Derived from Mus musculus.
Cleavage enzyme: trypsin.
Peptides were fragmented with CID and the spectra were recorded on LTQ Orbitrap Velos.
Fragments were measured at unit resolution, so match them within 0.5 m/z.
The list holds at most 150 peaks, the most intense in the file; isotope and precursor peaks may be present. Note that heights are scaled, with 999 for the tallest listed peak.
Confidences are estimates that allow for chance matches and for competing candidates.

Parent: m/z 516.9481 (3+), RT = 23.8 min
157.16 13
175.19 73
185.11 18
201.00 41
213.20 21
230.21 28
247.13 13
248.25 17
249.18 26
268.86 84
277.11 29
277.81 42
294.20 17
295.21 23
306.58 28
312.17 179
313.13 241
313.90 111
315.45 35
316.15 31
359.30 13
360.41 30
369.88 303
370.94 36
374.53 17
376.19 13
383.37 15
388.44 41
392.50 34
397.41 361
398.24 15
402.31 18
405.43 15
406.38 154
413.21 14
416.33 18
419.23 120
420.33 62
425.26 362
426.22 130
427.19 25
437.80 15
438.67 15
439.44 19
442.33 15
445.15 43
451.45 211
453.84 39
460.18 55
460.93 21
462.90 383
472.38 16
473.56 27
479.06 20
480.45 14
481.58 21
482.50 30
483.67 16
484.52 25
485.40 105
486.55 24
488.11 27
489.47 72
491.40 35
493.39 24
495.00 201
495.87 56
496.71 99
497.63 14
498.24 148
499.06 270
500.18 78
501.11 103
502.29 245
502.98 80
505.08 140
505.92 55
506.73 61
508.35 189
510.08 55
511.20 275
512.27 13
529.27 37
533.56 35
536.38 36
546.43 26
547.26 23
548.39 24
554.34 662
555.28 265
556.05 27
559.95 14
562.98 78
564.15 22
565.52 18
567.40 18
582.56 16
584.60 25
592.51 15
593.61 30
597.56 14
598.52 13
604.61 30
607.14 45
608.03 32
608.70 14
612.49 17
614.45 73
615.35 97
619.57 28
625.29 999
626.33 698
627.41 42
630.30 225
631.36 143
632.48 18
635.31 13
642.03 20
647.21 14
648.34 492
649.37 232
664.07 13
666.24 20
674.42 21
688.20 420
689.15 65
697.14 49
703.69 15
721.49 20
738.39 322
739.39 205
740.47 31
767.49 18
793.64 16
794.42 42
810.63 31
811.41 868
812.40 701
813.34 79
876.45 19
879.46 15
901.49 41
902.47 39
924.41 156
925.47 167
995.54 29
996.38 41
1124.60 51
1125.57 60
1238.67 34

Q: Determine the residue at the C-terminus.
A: Arginine (R).

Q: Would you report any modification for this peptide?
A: Yes, it bears a TMT 6/10/11-plex tag on the N-terminus.

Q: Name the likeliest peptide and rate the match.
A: (tmt)-TESTYLAEIHR
Probability: 99%
Lower-ranked matches: n/a

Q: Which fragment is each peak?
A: y1 = 175.19, y2 = 312.17, y3 = 425.26, y4 = 554.34, y5 = 625.29, y5 2+ = 313.13, y6 = 738.39, y6 2+ = 369.88, y7 = 901.49, y7 2+ = 451.45, b2 = 460.18, b4 = 648.34, b5 = 811.41, b5 2+ = 406.38, b6 = 924.41, b6 2+ = 462.90, b7 = 995.54, b7 2+ = 498.24, b8 = 1124.60, b10 2+ = 688.20, b3-H2O = 529.27, b4-H2O = 630.30, b5-H2O 2+ = 397.41, prec-H2O 3+ = 511.20, y3 isotope = 426.22, y4 isotope = 555.28, b4 isotope = 649.37

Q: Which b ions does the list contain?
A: b2, b4, b5, b6, b7, b8 and b10.

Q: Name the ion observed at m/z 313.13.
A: The signal at m/z 313.13 is annotated y5 2+: the last 5 residues (AEIHR), charge 2+.

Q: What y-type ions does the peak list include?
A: y1, y2, y3, y4, y5, y6 and y7.